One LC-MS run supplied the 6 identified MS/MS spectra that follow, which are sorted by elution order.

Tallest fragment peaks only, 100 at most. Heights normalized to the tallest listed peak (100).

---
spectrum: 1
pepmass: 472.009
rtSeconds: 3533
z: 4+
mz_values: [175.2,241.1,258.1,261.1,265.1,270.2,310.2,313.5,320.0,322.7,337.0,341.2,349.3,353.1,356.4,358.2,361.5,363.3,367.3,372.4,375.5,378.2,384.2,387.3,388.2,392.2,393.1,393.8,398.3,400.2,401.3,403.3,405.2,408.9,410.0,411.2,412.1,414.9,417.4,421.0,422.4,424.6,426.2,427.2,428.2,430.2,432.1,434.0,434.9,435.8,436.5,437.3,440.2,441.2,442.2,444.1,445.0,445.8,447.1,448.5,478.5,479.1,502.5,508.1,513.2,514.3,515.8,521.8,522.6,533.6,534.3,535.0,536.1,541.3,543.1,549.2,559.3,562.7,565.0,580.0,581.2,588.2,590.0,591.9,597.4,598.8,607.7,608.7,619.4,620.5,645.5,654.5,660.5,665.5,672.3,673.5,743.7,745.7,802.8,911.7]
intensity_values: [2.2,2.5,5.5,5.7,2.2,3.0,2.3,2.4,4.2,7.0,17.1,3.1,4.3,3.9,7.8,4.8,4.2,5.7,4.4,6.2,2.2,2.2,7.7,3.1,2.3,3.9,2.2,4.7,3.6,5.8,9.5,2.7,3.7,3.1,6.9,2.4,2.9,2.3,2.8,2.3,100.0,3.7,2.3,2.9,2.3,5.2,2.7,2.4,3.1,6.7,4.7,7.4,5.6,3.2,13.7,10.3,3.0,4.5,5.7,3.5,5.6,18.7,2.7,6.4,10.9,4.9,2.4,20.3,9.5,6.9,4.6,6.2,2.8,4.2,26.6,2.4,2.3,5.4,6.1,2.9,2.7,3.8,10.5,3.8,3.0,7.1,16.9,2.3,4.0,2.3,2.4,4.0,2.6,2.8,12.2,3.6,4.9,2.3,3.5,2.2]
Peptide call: IRC[+57.0215]LEEQLGLC[+57.0215]PLKR
Confidence: almost certain, 99%
Chemical formula: C80H141N25O23S2
Monoisotopic mass: 1884.0074 Da
Share of listed intensity explained: 41%
Bond coverage: 6 of 14
Annotated peaks: 337.0 -> y5 2+ or b5 2+, 401.3 -> b6 2+, 422.4 -> y7 2+, 442.2 -> y11-H2O 3+, 479.1 -> y8 2+, 513.2 -> y4, 514.3 -> y4 isotope, 521.8 -> b8 2+, 543.1 -> b4, 607.7 -> y10 2+, 672.3 -> b5, 673.5 -> b5 isotope

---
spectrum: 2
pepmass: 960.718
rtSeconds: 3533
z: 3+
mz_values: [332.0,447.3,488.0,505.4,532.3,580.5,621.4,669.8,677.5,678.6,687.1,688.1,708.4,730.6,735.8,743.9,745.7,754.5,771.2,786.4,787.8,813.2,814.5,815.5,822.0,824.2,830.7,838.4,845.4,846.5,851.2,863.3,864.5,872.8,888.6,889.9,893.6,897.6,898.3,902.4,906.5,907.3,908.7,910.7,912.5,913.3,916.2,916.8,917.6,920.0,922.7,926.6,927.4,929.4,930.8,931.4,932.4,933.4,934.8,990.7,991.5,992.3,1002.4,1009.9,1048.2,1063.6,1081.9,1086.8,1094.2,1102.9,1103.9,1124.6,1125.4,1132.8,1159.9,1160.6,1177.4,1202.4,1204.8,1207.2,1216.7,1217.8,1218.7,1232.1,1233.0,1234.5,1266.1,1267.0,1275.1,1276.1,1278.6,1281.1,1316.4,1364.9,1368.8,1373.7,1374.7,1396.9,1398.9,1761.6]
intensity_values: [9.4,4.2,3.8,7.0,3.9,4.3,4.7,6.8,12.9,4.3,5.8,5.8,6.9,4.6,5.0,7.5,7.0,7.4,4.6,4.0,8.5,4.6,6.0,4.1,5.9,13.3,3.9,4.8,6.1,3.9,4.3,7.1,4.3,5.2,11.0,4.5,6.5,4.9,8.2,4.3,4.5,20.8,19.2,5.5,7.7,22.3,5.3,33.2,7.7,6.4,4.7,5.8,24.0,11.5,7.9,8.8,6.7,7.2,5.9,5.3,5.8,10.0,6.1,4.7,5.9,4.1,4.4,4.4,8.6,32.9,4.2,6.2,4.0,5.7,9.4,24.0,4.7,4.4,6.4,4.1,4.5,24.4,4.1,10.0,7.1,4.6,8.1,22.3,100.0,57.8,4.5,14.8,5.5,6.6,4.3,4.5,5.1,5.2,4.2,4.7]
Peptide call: LTSRYSC[+57.0215]C[+57.0215]ETDLC[+57.0215]NEKWDDDPTD
Confidence: almost certain, 99%
Chemical formula: C116H174N32O48S3
Monoisotopic mass: 2879.1320 Da
Share of listed intensity explained: 35%
Bond coverage: 12 of 22
Annotated peaks: 332.0 -> y3, 447.3 -> y4, 621.4 -> b5, 677.5 -> y6, 678.6 -> y6 isotope, 708.4 -> b6, 743.9 -> b12 2+, 754.5 -> y12 2+, 824.2 -> b13 2+, 863.3 -> y7, 864.5 -> y7 isotope, 916.8 -> b22 3+, 991.5 -> y8, 1102.9 -> b17 2+, 1159.9 -> b18 2+, 1217.8 -> b19 2+, 1234.5 -> y10, 1266.1 -> b20-H2O 2+, 1275.1 -> b20 2+, 1281.1 -> y20-H2O 2+, 1373.7 -> b11

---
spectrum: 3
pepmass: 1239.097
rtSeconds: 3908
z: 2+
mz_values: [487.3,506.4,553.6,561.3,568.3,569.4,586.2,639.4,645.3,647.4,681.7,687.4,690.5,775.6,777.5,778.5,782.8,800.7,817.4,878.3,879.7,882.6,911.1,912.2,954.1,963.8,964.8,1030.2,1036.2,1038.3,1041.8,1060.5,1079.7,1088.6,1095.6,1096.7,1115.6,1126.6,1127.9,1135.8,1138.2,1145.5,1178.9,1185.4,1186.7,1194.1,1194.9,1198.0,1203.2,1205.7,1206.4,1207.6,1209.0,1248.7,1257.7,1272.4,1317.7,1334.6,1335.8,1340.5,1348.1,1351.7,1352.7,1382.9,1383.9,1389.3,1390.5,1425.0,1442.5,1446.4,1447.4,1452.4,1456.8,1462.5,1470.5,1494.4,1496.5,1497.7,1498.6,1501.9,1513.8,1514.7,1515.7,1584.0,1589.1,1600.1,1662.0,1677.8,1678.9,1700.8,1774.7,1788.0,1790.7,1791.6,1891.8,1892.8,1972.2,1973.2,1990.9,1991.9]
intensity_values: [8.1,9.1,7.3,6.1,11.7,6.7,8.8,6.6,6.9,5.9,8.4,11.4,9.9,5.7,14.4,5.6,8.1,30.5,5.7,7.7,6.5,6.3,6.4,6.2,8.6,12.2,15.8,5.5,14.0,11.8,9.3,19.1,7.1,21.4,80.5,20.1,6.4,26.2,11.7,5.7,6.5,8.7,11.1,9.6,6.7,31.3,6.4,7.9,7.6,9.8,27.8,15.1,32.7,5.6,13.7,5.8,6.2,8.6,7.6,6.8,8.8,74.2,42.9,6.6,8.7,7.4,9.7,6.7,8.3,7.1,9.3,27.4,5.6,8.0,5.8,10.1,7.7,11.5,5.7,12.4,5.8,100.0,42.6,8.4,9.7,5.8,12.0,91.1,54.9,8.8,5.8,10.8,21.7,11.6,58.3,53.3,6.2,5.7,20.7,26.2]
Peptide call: TSLGKVTLYYQQGC[+57.0215]TSALNC[+57.0215]GR
Confidence: almost certain, 99%
Chemical formula: C104H169N31O35S2
Monoisotopic mass: 2476.1839 Da
Share of listed intensity explained: 59%
Bond coverage: 12 of 21
Annotated peaks: 487.3 -> b5, 506.4 -> y4, 568.3 -> b6-H2O, 687.4 -> b7, 690.5 -> y6, 777.5 -> y7, 778.5 -> y7 isotope, 800.7 -> b8 or b14 2+, 878.3 -> y8, 1088.6 -> y19 2+, 1095.6 -> y10, 1096.7 -> y10 isotope, 1126.6 -> b10, 1334.6 -> y12-NH3, 1335.8 -> y12-NH3 isotope, 1351.7 -> y12, 1352.7 -> y12 isotope, 1382.9 -> b12, 1497.7 -> y13-NH3, 1498.6 -> y13-NH3 isotope, 1514.7 -> y13, 1515.7 -> y13 isotope, 1677.8 -> y14, 1678.9 -> y14 isotope, 1700.8 -> b15, 1788.0 -> b16, 1790.7 -> y15, 1791.6 -> y15 isotope, 1891.8 -> y16, 1892.8 -> y16 isotope, 1972.2 -> b18, 1973.2 -> b18 isotope, 1990.9 -> y17, 1991.9 -> y17 isotope

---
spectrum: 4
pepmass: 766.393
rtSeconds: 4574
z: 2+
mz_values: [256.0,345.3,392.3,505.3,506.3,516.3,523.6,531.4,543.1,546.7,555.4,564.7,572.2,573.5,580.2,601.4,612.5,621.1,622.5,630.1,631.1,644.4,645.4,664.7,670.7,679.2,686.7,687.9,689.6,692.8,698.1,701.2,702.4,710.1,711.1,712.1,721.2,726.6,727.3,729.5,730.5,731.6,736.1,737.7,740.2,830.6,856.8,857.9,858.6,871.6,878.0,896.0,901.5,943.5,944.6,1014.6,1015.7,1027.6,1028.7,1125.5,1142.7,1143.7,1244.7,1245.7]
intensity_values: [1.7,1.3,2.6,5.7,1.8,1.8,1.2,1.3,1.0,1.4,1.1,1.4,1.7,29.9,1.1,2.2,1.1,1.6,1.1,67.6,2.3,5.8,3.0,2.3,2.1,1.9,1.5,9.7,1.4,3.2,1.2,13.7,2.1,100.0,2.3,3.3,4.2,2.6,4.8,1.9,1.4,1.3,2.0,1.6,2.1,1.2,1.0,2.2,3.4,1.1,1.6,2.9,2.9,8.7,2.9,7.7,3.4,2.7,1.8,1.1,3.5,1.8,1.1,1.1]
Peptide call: GTDVQAWIRGC[+57.0215]RL
Confidence: almost certain, 99%
Chemical formula: C65H106N22O19S
Monoisotopic mass: 1530.7725 Da
Share of listed intensity explained: 37%
Bond coverage: 3 of 12
Annotated peaks: 505.3 -> y4, 506.3 -> y4 isotope, 630.1 -> y10 2+, 644.4 -> y5-NH3, 645.4 -> y5-NH3 isotope, 701.2 -> b12 2+, 740.2 -> b7-H2O, 943.5 -> y7-NH3, 944.6 -> y7-NH3 isotope, 1014.6 -> y8-NH3, 1015.7 -> y8-NH3 isotope, 1027.6 -> b9, 1028.7 -> b9 isotope, 1142.7 -> y9-NH3, 1143.7 -> y9-NH3 isotope

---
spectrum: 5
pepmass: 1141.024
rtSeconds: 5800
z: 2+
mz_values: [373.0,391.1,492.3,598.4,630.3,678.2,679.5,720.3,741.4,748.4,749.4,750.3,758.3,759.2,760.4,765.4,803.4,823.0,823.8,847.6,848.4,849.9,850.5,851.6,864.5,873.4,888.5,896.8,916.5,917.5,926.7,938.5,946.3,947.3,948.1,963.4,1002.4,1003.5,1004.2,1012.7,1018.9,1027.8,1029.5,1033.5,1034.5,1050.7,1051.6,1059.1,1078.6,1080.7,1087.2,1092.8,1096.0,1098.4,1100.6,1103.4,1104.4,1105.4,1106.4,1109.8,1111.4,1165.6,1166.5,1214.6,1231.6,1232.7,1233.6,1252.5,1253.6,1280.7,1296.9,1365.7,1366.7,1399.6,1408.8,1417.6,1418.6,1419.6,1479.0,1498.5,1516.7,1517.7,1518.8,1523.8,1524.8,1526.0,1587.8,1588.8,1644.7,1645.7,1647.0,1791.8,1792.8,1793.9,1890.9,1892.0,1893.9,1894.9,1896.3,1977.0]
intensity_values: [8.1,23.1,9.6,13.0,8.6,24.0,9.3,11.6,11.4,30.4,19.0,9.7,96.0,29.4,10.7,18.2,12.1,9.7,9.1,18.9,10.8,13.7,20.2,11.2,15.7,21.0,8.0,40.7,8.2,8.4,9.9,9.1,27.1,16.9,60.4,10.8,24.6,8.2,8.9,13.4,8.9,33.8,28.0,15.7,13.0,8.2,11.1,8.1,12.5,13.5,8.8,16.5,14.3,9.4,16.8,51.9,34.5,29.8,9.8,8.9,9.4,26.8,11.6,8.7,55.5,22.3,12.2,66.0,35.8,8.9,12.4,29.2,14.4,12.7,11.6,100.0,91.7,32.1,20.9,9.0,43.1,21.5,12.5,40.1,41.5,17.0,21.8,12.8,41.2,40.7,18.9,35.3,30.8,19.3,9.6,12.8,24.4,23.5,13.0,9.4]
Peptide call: NLYVFGAVWKTEDC[+57.0215]YQC[+57.0215]K
Confidence: almost certain, 99%
Chemical formula: C103H149N25O30S2
Monoisotopic mass: 2280.0344 Da
Share of listed intensity explained: 52%
Bond coverage: 13 of 17
Annotated peaks: 598.4 -> y4, 748.4 -> b7-NH3, 749.4 -> b7-NH3 isotope, 758.3 -> y5, 759.2 -> y5 isotope, 765.4 -> b7, 823.0 -> y13 2+, 864.5 -> b8, 873.4 -> y6, 896.8 -> y14 2+, 1002.4 -> y7, 1003.5 -> y7 isotope, 1027.8 -> y16 2+, 1033.5 -> b9-NH3, 1034.5 -> b9-NH3 isotope, 1050.7 -> b9, 1103.4 -> y8, 1104.4 -> y8 isotope, 1231.6 -> y9, 1232.7 -> y9 isotope, 1399.6 -> y10-H2O, 1408.8 -> b12, 1417.6 -> y10, 1418.6 -> y10 isotope, 1516.7 -> y11, 1517.7 -> y11 isotope, 1523.8 -> b13, 1524.8 -> b13 isotope, 1587.8 -> y12, 1588.8 -> y12 isotope, 1644.7 -> y13, 1645.7 -> y13 isotope, 1791.8 -> y14, 1792.8 -> y14 isotope, 1890.9 -> y15, 1892.0 -> y15 isotope

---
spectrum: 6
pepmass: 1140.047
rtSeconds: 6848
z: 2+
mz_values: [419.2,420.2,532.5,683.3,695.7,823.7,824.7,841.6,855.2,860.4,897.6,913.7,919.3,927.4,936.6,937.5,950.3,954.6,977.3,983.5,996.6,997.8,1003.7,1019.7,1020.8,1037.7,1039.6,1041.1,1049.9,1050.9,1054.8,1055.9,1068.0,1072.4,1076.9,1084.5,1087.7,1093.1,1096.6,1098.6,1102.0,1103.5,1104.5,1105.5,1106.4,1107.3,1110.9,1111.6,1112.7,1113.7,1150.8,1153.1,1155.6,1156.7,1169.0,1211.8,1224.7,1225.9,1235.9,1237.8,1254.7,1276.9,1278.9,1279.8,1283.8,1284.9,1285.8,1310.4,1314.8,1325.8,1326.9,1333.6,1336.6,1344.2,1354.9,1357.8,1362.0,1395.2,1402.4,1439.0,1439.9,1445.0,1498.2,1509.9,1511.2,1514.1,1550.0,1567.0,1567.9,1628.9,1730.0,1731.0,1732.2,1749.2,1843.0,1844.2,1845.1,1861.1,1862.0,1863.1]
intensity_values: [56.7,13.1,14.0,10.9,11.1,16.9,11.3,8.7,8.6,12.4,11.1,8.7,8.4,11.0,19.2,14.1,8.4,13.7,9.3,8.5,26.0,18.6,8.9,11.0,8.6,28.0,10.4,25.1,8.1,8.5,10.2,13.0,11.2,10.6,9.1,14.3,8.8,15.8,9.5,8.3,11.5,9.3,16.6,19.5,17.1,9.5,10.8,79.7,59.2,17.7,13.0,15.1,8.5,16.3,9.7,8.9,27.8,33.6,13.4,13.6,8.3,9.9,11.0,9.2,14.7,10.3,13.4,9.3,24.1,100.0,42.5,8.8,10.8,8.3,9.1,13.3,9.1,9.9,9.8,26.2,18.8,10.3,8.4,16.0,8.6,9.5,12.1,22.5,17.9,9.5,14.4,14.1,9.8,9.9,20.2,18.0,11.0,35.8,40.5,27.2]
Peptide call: GTIYDYGALTIDGDEYIPFR
Confidence: almost certain, 99%
Chemical formula: C105H151N23O34
Monoisotopic mass: 2278.0794 Da
Share of listed intensity explained: 47%
Bond coverage: 10 of 19
Annotated peaks: 419.2 -> y3, 420.2 -> y3 isotope, 532.5 -> y4 or b5-H2O, 695.7 -> y5, 841.6 -> b8, 936.6 -> b9-H2O, 937.5 -> b9-H2O isotope, 954.6 -> b9, 996.6 -> y8, 1111.6 -> y9, 1112.7 -> y9 isotope, 1150.8 -> b11-H2O, 1224.7 -> y10, 1283.8 -> b12, 1284.9 -> b12 isotope, 1325.8 -> y11, 1326.9 -> y11 isotope, 1439.0 -> y12, 1439.9 -> y12 isotope, 1509.9 -> y13, 1567.0 -> y14, 1567.9 -> y14 isotope, 1730.0 -> y15, 1731.0 -> y15 isotope, 1843.0 -> b17-H2O, 1844.2 -> b17-H2O isotope, 1861.1 -> b17, 1862.0 -> b17 isotope

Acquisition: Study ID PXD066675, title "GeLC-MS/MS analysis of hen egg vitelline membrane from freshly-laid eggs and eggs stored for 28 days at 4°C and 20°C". The sample under study is from Gallus gallus. Recorded for this sample: strain: Lohmann Tradition laying hens; material: egg vitelline membrane; time: 28 days storage; treatment: storage at 4 °C. Enzyme: trypsin. The data come from LTQ Orbitrap Velos. The fragment scans are low resolution (about ±0.5 m/z).